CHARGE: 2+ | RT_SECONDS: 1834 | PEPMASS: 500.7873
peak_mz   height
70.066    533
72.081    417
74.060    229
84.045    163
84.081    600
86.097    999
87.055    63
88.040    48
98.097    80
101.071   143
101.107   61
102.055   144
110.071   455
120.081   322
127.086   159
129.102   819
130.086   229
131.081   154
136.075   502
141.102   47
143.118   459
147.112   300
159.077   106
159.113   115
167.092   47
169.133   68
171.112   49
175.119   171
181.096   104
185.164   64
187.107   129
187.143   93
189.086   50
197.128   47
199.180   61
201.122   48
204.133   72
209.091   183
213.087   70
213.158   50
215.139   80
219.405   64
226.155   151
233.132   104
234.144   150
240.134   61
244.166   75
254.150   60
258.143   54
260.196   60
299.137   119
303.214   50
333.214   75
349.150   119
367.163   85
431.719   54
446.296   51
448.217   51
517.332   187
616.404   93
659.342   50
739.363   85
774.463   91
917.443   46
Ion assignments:
mz,ion
70.066,imm. P
72.081,imm. V
74.060,imm. T
84.045,imm. E-H2O
84.081,imm. K-NH3
86.097,imm. L/I
101.107,imm. K
102.055,a1
129.102,y1-H2O
130.086,y1-NH3
147.112,y1
209.091,b2-H2O
234.144,y2
240.134,GTV-H2O internal
258.143,GTV internal
333.214,y3
367.163,b4-H2O
446.296,y4
517.332,y5
616.404,y6
774.463,y8
Interpretation: EPGTVALVSK
Estimated confidence: high, 99%
Formula: C44H77N11O15; Calculated mass: 999.5601 Da; Error: -0.0 ppm; Matched intensity: 53%; Backbone bonds with an ion: 7 of 9; Protein match: GrpE protein homolog 1, mitochondrial (GRPEL1, Q9HAV7); Protein's organism: Homo sapiens; Order taken from the database: E1-P2, G3-T4

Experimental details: Sample organism: Homo sapiens. Experimental condition: material: medulla oblongata; clinical group: normal. Proteins were digested with trypsin. Spectra were acquired by HCD fragmentation; the instrument was Q Exactive HF.